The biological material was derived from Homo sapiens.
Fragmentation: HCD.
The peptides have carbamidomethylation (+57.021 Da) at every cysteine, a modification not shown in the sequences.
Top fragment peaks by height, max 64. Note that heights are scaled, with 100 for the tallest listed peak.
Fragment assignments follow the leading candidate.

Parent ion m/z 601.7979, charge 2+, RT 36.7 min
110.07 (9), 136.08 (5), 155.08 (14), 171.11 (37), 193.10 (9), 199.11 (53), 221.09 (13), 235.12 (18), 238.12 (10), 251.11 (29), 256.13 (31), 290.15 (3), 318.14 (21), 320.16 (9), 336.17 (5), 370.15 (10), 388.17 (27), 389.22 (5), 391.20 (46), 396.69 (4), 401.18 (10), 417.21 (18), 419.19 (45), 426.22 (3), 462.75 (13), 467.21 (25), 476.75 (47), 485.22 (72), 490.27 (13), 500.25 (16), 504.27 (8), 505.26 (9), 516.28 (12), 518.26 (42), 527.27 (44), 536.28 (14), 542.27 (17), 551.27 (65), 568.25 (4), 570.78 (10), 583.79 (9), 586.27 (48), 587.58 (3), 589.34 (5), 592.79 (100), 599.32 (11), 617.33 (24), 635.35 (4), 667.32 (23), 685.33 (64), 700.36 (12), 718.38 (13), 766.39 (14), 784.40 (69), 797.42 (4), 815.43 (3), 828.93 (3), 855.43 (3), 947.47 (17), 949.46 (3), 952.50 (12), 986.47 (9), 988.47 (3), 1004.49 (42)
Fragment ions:
  592.79 parent-H2O 2+
  485.22 y4
  784.40 y7
  551.27 y10 2+
  685.33 y6
  199.11 b2
  586.27 y5
  476.75 b9 2+
  391.20 a4
  419.19 b4
  527.27 b10 2+
  518.26 b5
  1004.49 y9
  171.11 a2
  256.13 b3
  251.11 y2
  388.17 y3
  467.21 y4-H2O
  617.33 b6
  667.32 y6-H2O
  318.14 int. PGY
  417.21 int. PGYV
  235.12 int. PH
  947.47 y8
  542.27 y10-H2O 2+
  500.25 b5-H2O
  766.39 y7-H2O
  155.08 int. PG
  490.27 a5
  718.38 b7
  221.09 int. GY
  700.36 b7-H2O
  952.50 b9
  516.28 int. PGYVV
  599.32 b6-H2O
  401.18 b4-H2O
  238.12 b3-H2O
  370.15 y3-H2O
  986.47 y9-H2O
  193.10 int. GY-CO
  320.16 int. GYV
  110.07 immonium H
  136.08 immonium Y
  589.34 a6
  336.17 int. TPH
  568.25 y5-H2O
  797.42 b8-H2O
  815.43 b8
Possible sequences: {"TPGYVVTPHTM": "confident"}
PTMs: none | Elemental formula: C54H83N13O16S | Calculated monoisotopic mass: 1201.5801 Da | Share of listed intensity explained: 93% | Bond coverage: 10 of 10 | Source protein: Glutamine--tRNA ligase (QARS1, P47897) | Residues: 240-250 | Organism: Homo sapiens